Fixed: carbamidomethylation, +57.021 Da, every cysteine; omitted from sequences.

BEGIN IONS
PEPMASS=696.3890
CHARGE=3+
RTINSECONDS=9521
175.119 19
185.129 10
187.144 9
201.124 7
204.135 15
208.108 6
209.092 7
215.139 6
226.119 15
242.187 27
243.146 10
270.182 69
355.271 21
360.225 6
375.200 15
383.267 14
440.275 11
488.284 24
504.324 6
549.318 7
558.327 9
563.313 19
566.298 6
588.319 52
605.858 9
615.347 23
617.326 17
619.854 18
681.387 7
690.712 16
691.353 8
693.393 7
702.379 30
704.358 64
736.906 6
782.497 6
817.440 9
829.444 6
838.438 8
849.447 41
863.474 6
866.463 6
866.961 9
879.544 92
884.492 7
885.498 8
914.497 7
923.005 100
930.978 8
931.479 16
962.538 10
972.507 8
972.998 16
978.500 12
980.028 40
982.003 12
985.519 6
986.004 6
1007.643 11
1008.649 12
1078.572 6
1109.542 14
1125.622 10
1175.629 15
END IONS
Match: KNPNRPIASFIFSGPTGVGK - 90%
Mods: none | Calculated monoisotopic mass: 2086.1324 Da | Intensity explained: 35% | Bonds covered: 9 of 19 | Measured neutral mass: 2086.145 Da | Cleavage: one end was not made by the enzyme | Stretches of unproven order: P3-F10, P15-T16, G17-V18, G19-K20
Fragment assignments:
* 923.005 = y18^2
* 849.447 = y9
* 980.028 = y19^2
* 702.379 = y8
* 615.347 = y7
* 563.313 = b10^2
* 619.854 = b11^2
* 690.712 = precursor-NH3^3
* 204.135 = y2
* 226.119 = b2-NH3
* 962.538 = y10
* 1125.622 = b10
* 243.146 = b2
* 558.327 = y6
* 693.393 = b12^2
* 914.497 = y18-NH3^2
* 736.906 = b13^2
* 360.225 = y4

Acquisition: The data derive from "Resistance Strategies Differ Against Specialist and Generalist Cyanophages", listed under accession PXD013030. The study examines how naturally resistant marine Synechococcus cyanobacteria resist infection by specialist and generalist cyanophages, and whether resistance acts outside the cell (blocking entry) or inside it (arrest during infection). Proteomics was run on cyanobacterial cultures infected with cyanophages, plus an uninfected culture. The sample: organism: Synechococcus; treatment: cyanophage infection. The protease here was trypsin. Note that the data were acquired on Q Exactive with HCD fragmentation.